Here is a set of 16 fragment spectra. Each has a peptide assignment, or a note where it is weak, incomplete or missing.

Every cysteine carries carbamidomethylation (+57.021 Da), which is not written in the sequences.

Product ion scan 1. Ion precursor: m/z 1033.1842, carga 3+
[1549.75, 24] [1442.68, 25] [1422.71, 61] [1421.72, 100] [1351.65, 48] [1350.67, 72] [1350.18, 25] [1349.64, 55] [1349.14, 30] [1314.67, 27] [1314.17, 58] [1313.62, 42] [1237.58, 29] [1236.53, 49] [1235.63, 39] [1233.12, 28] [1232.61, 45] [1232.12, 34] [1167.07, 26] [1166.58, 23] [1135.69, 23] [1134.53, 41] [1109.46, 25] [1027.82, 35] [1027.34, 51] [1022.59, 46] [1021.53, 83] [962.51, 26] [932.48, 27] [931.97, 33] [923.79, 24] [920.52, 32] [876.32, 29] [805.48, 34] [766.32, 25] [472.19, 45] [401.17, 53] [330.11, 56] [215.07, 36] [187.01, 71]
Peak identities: 805.48 (y6) | 920.52 (y7) | 1021.53 (y8) | 1134.53 (y9) | 1235.63 (y10) | 1350.67 (y11) | 1421.72 (y12) | 1549.75 (y13) | 1109.46 (y19^2) | 1167.07 (y20^2) | 1232.61 (y21^2) | 1314.17 (y22^2) | 876.32 (y22^3) | 1349.14 (y23^2) | 923.79 (y24^3) | 1442.68 (y25^2) | 215.07 (b2) | 330.11 (b3) | 401.17 (b4) | 472.19 (b5) | 766.32 (b7) | 1236.53 (b11) | 1349.64 (b12) | 187.01 (a2) | 931.97 (b17^2 or y16^2) | 1027.34 (parent-H2O^3) | 1022.59 (y8 13C) | 1135.69 (y9 13C) | 1237.58 (b11 13C) | 1351.65 (y11 13C) | 1422.71 (y12 13C)
Peptide: DVDAAYMNKVELQAKADTLTDE[Methyl]INFLR
ID confidence: 75%
Next best: DVDAAYMNKVELQAKADTLTDEINFLR[Methyl], probability 5%
These differ only in where the modification sits.

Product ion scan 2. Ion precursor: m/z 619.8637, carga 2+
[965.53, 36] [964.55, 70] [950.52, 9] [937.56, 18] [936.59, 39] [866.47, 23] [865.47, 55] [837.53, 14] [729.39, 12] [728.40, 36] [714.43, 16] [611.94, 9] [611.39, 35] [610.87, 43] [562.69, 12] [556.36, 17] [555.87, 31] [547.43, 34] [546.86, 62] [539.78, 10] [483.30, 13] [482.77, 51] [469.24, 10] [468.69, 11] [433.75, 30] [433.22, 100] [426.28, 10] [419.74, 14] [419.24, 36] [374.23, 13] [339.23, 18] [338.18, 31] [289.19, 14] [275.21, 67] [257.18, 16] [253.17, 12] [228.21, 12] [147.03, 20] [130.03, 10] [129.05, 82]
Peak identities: -
Peptide: unknown

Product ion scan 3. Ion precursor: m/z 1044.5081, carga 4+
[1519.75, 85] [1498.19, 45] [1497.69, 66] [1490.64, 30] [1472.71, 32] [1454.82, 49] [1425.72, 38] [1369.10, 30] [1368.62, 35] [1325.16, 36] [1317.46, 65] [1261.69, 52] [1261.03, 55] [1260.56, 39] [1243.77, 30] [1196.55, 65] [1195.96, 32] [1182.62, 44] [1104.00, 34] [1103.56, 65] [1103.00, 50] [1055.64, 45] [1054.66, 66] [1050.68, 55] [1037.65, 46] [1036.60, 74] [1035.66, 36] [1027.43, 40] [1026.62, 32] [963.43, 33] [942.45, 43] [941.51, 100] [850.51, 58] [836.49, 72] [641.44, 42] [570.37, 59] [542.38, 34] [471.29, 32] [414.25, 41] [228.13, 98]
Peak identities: -
Peptide: unknown

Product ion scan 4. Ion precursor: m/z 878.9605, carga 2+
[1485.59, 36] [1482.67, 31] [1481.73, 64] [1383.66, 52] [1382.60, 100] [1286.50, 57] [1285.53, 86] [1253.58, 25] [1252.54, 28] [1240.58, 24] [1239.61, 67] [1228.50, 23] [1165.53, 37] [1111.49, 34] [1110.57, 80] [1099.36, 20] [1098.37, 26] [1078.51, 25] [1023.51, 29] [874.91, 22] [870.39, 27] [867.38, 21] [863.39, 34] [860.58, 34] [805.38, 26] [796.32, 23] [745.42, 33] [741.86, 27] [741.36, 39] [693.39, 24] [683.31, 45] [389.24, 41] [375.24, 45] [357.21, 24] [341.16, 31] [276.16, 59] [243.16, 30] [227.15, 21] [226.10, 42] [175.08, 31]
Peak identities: 175.08 (y1) | 389.24 (y3) | 745.42 (y6) | 860.58 (y7) | 1023.51 (y8) | 1110.57 (y9) | 1239.61 (y10) | 1382.60 (y11) | 1481.73 (y12) | 741.36 (y12^2) | 805.38 (y13^2) | 276.16 (b2) | 375.24 (b3) | 796.32 (y13-H2O^2) | 357.21 (b3-H2O) | 1111.49 (y9 13C) | 1240.58 (y10 13C) | 1383.66 (y11 13C) | 1482.67 (y12 13C)
Peptide: FKVE[Methyl]ESYDLKDTLR
ID confidence: 55%
Next best: FKVEE[Methyl]SYDLKDTLR, probability 35%
These differ only in where the modification sits.
Organism: Homo sapiens

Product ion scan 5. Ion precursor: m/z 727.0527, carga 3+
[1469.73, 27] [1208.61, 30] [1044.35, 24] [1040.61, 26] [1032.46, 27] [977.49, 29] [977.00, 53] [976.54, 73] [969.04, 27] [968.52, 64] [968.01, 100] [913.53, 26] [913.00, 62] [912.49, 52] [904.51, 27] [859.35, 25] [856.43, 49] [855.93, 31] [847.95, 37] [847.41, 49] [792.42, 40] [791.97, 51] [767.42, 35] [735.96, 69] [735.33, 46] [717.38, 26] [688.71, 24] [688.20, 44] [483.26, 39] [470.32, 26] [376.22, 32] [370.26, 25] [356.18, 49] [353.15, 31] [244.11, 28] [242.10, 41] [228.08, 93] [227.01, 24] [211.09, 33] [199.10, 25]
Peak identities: -
Peptide: unassigned

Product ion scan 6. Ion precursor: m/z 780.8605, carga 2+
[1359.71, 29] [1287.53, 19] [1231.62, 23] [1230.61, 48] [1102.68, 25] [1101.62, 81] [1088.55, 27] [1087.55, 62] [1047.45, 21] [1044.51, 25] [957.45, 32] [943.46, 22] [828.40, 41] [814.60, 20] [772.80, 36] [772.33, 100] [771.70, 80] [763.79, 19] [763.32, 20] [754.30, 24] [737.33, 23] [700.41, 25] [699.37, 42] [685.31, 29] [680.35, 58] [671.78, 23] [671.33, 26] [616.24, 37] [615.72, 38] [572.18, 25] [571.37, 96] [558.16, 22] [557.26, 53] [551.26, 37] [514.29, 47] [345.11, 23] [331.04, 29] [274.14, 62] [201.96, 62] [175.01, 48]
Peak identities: 175.01 (y1) | 274.14 (y2) | 514.29 (y4) | 571.37 (y5) | 699.37 (y6) | 828.40 (y7) | 957.45 (y8) | 1044.51 (y9) | 1101.62 (y10) | 551.26 (y10^2) | 1230.61 (y11) | 615.72 (y11^2) | 1359.71 (y12) | 680.35 (y12^2) | 737.33 (y13^2) | 201.96 (b2) | 331.04 (b3) | 1047.45 (b10) | 1287.53 (b12) | 671.33 (y12-H2O^2) | 771.70 (parent-H2O^2) | 572.18 (y5 13C) | 700.41 (y6 13C) | 1102.68 (y10 13C) | 1231.62 (y11 13C)
Peptide: SNEEGSEEKGPE[Methyl]VR
ID confidence: 85%
Organism: Homo sapiens

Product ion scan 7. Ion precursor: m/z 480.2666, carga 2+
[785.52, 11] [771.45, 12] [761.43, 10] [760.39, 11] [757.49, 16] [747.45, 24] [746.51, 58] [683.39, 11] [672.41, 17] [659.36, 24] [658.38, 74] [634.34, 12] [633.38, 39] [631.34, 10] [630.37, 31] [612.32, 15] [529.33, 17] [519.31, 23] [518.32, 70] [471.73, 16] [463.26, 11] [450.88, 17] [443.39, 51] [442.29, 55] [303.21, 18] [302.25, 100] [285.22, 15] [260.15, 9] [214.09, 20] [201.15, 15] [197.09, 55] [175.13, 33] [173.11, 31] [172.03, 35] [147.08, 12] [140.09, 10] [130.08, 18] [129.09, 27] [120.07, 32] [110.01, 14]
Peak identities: 302.25 (y2) | 518.32 (y4) | 633.38 (y5) | 746.51 (y6) | 214.09 (b2) | 442.29 (b4) | 529.33 (b5) | 658.38 (b6) | 771.45 (b7) | 285.22 (y2-NH3) | 197.09 (b2-NH3) | 519.31 (y4 13C) | 634.34 (y5 13C) | 659.36 (b6 13C) | 747.45 (y6 13C)
Peptide: GRLDSELR[Methyl]
ID confidence: 65%
Next best: GRLDSE[Methyl]LR, probability 25%
These differ only in where the modification sits.

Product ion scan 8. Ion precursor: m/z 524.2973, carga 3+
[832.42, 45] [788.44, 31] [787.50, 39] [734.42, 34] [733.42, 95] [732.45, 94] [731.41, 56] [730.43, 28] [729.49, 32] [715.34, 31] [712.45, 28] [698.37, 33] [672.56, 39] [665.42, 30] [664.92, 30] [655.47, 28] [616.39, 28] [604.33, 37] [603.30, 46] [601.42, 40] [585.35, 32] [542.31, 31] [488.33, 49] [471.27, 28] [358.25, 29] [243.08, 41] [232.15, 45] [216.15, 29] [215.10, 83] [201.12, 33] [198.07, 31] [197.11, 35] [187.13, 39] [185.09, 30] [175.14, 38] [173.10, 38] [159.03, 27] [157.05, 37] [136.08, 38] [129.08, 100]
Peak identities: 488.33 (y4) | 601.42 (y5) | 672.56 (y6) | 787.50 (y7) | 664.92 (y12^2) | 129.08 (y1-H2O) | 471.27 (y4-NH3) | 215.10 (a2) | 243.08 (b2 or b4^2) | 542.31 (b5 or b10^2) | 655.47 (b6 or y6-NH3)
Peptide: NKLEGLEDALQK[Methyl]AK
ID confidence: 75%

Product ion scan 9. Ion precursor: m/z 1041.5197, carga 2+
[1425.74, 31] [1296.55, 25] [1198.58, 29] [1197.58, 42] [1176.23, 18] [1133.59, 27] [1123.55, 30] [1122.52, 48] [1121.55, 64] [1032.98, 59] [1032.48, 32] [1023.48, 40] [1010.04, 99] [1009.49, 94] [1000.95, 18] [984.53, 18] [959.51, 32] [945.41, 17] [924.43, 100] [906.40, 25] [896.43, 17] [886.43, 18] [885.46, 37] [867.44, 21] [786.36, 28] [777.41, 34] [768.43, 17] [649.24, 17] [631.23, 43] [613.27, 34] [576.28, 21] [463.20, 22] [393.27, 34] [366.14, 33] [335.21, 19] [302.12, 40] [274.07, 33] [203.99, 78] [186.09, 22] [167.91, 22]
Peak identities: 335.21 (y3) | 463.20 (y4) | 576.28 (y5) | 1009.49 (y9) | 1197.58 (y11) | 1296.55 (y12) | 649.24 (y12^2) | 1425.74 (y13) | 302.12 (b3) | 786.36 (b7) | 885.46 (b8) | 867.44 (b8-H2O) | 274.07 (a3) | 768.43 (b7-H2O or y14-H2O^2) | 777.41 (y14^2 or y7-NH3) | 1032.98 (parent-H2O^2) | 886.43 (b8 13C) | 1198.58 (y11 13C)
Peptide: SAE[Methyl]LNKEVSTNTAM[Oxidation]IQTSK
ID confidence: 85%
Organism: Homo sapiens

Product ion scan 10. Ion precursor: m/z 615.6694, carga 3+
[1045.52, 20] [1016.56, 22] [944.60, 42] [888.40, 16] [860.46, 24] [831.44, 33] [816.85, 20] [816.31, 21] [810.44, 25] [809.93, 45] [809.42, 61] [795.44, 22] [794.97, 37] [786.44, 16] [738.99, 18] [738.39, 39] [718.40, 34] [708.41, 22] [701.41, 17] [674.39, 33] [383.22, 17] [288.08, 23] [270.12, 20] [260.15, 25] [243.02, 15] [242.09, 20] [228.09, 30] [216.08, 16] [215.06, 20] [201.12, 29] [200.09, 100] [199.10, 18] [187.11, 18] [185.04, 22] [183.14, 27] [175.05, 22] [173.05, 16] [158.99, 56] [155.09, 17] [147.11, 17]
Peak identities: 147.11 (y1) | 260.15 (y2) | 288.08 (y5^2) | 888.40 (y8) | 1016.56 (y9) | 708.41 (y13^2) | 809.42 (y15^2) | 228.09 (b2) | 701.41 (b7) | 242.09 (y2-H2O) | 200.09 (a2)
Peptide: NLSDVATKQE[Methyl]GLESVLK
ID confidence: 50%
Next best: NLSDVATKQEGLE[Methyl]SVLK, probability 35%
These differ only in where the modification sits.
Organism: Homo sapiens

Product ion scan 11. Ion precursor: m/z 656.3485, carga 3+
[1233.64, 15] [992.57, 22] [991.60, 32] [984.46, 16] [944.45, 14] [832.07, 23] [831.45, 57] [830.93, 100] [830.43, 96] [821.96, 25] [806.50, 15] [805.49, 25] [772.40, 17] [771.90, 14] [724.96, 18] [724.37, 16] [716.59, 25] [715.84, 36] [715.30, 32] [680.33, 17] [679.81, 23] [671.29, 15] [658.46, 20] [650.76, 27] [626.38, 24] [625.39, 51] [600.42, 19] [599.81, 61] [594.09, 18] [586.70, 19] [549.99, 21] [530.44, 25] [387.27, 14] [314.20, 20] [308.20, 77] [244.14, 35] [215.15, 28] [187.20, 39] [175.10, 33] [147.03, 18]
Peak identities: 175.10 (y1) | 387.27 (y3) | 530.44 (y4) | 658.46 (y5) | 805.49 (y6) | 991.60 (y8) | 1233.64 (y10) | 724.37 (y12^2) | 830.93 (y14^2) | 599.81 (y15^3) | 308.20 (b3) | 650.76 (parent-H2O^3) | 806.50 (y6 13C) | 992.57 (y8 13C)
Peptide: LGHPDTLNQGEFKE[Methyl]LVR
ID confidence: 85%
Organism: Homo sapiens

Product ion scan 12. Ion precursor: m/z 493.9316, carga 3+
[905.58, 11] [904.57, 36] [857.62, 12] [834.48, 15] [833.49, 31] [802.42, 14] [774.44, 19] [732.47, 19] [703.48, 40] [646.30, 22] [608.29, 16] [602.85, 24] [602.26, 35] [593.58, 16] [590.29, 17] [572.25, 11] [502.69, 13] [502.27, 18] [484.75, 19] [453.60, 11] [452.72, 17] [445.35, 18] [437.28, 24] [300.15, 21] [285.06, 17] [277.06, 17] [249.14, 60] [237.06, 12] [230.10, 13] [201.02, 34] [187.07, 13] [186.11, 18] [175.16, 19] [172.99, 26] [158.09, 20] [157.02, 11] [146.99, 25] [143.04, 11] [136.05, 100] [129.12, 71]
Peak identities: 175.16 (y1) | 445.35 (y3) | 732.47 (y6) | 833.49 (y7) | 904.57 (y8) | 452.72 (y8^2) | 502.27 (y9^2) | 602.26 (y11^2) | 277.06 (b2) | 158.09 (y1-NH3) | 249.14 (a2) | 136.05 (Y immonium) | 834.48 (y7 13C) | 905.58 (y8 13C)
Peptide: YLAEVATGDDKK[Methyl]R
ID confidence: 35%
Next best: YLAEVATGDDK[Methyl]KR, probability 35%; YLAEVATGD[Methyl]DKKR, probability 10%; YLAEVATGDD[Methyl]KKR, probability 10%
These differ only in where the modification sits.
Organism: Homo sapiens

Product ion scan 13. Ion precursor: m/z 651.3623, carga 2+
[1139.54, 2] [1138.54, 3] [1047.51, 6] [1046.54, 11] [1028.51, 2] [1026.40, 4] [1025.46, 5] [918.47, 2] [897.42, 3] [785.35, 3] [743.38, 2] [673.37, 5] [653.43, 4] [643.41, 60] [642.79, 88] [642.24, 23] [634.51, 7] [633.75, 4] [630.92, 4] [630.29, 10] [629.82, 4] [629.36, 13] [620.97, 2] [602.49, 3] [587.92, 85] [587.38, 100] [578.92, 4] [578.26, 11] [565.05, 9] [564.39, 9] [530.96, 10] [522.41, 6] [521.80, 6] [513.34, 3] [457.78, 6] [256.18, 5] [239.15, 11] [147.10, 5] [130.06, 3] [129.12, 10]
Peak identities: 147.10 (y1) | 673.37 (y5) | 1046.54 (y8) | 256.18 (b2) | 629.36 (b5) | 457.78 (b7^2) | 521.80 (b8^2) | 578.26 (b9^2) | 129.12 (y1-H2O) | 1028.51 (y8-H2O) | 239.15 (b2-NH3) | 897.42 (b7-NH3) | 1025.46 (b8-NH3) | 1138.54 (b9-NH3) | 642.79 (parent-H2O^2) | 1026.40 (b8-NH3 13C) | 1047.51 (y8 13C) | 1139.54 (b9-NH3 13C)
Peptide: VRTE[Methyl]EREQIK
ID confidence: 45%
Next best: VRTEE[Methyl]REQIK, probability 40%
These differ only in where the modification sits.

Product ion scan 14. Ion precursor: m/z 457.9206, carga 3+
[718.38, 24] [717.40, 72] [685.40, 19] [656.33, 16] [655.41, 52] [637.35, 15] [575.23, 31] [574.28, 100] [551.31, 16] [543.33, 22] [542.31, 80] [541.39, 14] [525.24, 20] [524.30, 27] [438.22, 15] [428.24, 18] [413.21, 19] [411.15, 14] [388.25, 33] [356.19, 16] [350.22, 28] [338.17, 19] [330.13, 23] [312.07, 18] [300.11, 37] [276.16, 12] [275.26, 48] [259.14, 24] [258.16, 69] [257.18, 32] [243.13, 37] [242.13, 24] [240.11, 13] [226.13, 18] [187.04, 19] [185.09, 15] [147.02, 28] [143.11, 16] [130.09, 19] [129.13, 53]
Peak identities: 147.02 (y1) | 275.26 (y2) | 388.25 (y3) | 574.28 (y5) | 717.40 (y6) | 243.13 (b2) | 356.19 (b3) | 542.31 (b5) | 655.41 (b6) | 129.13 (y1-H2O) | 257.18 (y2-H2O) | 258.16 (y2-NH3) | 350.22 (y6-H2O^2) | 226.13 (b2-NH3) | 338.17 (b3-H2O) | 524.30 (b5-H2O) | 637.35 (b6-H2O) | 543.33 (b5 13C) | 575.23 (y5 13C) | 656.33 (b6 13C) | 718.38 (y6 13C)
Peptide: NKLEGLE[Methyl]DALQK
ID confidence: 90%

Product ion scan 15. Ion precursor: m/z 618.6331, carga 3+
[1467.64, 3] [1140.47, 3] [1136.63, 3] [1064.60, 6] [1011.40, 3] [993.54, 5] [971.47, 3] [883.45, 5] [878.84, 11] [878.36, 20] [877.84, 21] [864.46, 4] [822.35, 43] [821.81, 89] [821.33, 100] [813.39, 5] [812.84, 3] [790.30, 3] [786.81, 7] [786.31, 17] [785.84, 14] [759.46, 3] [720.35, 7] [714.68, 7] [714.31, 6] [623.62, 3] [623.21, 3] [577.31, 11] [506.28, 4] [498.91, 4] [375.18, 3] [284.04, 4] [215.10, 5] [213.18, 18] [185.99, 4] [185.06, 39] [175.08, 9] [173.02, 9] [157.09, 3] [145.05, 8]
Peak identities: 175.08 (y1) | 375.18 (y3) | 577.31 (y5) | 720.35 (y6) | 883.45 (y7) | 1011.40 (y8) | 1140.47 (y9) | 786.31 (y12^2) | 821.33 (y13^2) | 877.84 (y14^2) | 213.18 (b2) | 971.47 (b8) | 157.09 (y1-H2O) | 993.54 (y8-H2O) | 185.06 (a2)
Peptide: VLAE[Methyl]MREQYE[Methyl]AMAER
ID confidence: 50%
Next best: VLAEMR[Methyl]EQYE[Methyl]AMAER, probability 35%; VLAEMRE[Methyl]QYE[Methyl]AMAER, probability 5%
These differ only in where the modification sits.
Organism: Homo sapiens

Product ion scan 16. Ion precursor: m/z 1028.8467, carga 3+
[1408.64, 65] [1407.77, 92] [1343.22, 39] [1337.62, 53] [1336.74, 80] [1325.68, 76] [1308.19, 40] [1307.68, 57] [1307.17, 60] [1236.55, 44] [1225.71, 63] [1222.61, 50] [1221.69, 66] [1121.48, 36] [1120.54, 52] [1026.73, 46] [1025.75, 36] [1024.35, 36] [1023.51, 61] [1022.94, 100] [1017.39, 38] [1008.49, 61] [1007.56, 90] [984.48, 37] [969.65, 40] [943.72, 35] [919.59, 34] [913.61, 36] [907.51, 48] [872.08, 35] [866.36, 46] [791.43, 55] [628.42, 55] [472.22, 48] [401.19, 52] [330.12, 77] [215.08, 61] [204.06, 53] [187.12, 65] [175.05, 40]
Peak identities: 175.05 (y1) | 791.43 (y6) | 1007.56 (y8) | 1120.54 (y9) | 1221.69 (y10) | 1336.74 (y11) | 1407.77 (y12) | 1225.71 (y21^2) | 1307.17 (y22^2) | 872.08 (y22^3) | 215.08 (b2) | 330.12 (b3) | 401.19 (b4) | 472.22 (b5) | 1236.55 (b11) | 1325.68 (b24^2) | 187.12 (a2) | 1022.94 (parent-H2O^3) | 1121.48 (y9 13C) | 1222.61 (y10 13C) | 1337.62 (y11 13C) | 1408.64 (y12 13C)
Peptide: DVDAAYMNKVELQ[Deamidated]AKADTLTDEINFLR
ID confidence: 55%
Next best: DVDAAYMNKVELQAKADTLTDEIN[Deamidated]FLR, probability 15%; DVDAAYMNKVELQAKADTLTDEINFLR selected as M+1, probability 10%

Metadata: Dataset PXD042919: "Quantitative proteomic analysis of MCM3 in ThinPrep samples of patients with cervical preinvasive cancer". The biological material was derived from Homo sapiens. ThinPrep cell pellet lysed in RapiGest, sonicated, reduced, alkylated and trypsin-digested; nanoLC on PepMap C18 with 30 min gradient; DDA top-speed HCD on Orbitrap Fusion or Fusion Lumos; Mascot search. Proteins were digested with trypsin. Fragment m/z values are accurate only to about 0.5.